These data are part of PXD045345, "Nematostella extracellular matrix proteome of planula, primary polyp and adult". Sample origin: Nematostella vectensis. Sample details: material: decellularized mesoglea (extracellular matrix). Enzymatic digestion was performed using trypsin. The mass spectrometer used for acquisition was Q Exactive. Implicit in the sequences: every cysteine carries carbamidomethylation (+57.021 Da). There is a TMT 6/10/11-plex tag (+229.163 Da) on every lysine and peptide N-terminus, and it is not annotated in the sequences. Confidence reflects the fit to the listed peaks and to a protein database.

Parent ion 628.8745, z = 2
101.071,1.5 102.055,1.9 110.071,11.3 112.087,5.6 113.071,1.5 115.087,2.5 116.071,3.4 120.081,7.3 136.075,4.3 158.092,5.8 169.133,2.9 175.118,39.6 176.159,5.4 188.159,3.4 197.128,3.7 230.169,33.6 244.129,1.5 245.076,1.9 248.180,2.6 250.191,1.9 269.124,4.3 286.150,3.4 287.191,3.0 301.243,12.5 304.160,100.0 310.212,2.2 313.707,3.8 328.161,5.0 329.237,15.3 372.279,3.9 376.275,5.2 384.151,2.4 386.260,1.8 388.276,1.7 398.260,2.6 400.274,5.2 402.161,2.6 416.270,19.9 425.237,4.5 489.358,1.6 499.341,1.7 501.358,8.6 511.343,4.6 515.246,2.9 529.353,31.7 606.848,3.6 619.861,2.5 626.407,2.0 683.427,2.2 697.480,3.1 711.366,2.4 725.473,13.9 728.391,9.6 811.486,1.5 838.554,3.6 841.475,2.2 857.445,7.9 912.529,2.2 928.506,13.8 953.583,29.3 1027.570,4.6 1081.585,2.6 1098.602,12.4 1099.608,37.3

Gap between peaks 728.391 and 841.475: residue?
The gap equals 113.084 and corresponds to leucine or isoleucine (L/I), which has a residue mass of 113.084.

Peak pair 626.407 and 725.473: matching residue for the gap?
The observed gap, 99.066, agrees with the residue mass of valine (V), 99.068.

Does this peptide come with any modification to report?
Nope.

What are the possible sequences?
  VSLPVLDER (near certain)

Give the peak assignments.
Imm-E: 102.055
Imm-R-NH3: 112.087
y1-NH3: 158.092
PV-CO internal: 169.133
y1: 175.118
PV internal: 197.128
intact tag: 230.169
DE internal: 245.076
y2-H2O: 286.150
a1: 301.243
y2: 304.160
LPV internal: 310.212
b1: 329.237
a2: 388.276
b2-H2O: 398.260
y3-NH3: 402.161
b2: 416.270
PVLD internal: 425.237
a3: 501.358
b3-H2O: 511.343
y4-NH3: 515.246
b3: 529.353
precursor-H2O 2+: 619.861
b4: 626.407
a5: 697.480
y6-NH3: 711.366
b5: 725.473
y6: 728.391
b6: 838.554
y7: 841.475
y8: 928.506
b7: 953.583

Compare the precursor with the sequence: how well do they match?
Using the theoretical m/z of 628.8742, one obtains an error of +0.4 ppm.

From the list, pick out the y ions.
y1, y2, y6, y7 and y8.

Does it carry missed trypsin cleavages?
No missed cleavages.